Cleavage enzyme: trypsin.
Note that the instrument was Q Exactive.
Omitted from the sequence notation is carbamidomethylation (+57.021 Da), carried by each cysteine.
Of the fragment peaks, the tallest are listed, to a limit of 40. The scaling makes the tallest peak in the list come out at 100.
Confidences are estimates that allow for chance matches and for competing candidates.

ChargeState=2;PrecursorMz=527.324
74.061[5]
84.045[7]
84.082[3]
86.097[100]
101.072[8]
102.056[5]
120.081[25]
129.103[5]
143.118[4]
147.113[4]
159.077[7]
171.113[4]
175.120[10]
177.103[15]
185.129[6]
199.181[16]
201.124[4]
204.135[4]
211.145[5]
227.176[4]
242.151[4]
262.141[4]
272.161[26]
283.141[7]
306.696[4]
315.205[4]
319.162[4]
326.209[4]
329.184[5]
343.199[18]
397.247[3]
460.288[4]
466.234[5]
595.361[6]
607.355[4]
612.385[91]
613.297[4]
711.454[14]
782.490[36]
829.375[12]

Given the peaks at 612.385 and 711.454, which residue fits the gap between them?
Gap: 99.069 | Match: valine (V) | Residue mass: 99.068

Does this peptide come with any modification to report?
Negative.

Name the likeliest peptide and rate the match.
- TGIAVPLLNR, near certain, 99%

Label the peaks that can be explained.
y1 = 175.12, y5 = 612.39, y5^2+ = 306.70, y6 = 711.45, y7 = 782.49, b2 = 159.08, b3 = 272.16, b4 = 343.20, y5-NH3 = 595.36, a1 = 74.06, a4 = 315.21, internal GI-CO = 143.12, internal GI = 171.11, internal IA = 185.13, internal PL = 211.15, internal GIA = 242.15, imm(L/I) = 86.10
Apparently also in the isolation window: LLSEFFDGK, 2+, precursor 528.27. Ions: y1 = 147.11, y2 = 204.14, b2 = 227.18, y3 = 319.16, y4 = 466.23, y5 = 613.30, y7 = 829.38